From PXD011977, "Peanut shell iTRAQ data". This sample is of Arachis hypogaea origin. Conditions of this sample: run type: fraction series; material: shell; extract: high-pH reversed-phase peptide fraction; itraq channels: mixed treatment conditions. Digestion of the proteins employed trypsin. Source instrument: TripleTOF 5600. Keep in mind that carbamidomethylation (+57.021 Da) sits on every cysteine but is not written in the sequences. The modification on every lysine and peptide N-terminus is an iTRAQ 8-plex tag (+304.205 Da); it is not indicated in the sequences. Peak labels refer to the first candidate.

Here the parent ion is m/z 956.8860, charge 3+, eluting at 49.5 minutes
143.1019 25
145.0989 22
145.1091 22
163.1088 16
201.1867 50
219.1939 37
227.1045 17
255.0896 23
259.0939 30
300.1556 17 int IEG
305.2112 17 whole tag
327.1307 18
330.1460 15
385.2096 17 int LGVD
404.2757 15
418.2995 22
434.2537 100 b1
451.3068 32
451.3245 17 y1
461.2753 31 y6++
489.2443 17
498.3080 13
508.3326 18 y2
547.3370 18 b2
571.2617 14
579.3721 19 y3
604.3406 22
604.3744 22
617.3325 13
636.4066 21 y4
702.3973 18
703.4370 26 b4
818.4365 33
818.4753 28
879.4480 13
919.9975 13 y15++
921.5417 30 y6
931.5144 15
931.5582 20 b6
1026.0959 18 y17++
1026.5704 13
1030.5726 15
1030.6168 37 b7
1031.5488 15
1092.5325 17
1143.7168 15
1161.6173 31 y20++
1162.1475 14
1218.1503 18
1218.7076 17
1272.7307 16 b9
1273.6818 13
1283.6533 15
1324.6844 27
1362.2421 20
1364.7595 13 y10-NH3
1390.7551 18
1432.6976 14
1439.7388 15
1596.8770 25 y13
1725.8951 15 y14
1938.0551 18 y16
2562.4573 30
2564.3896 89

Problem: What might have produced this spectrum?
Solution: ELGVDLVIEGTGVFVDREGAGK - almost certain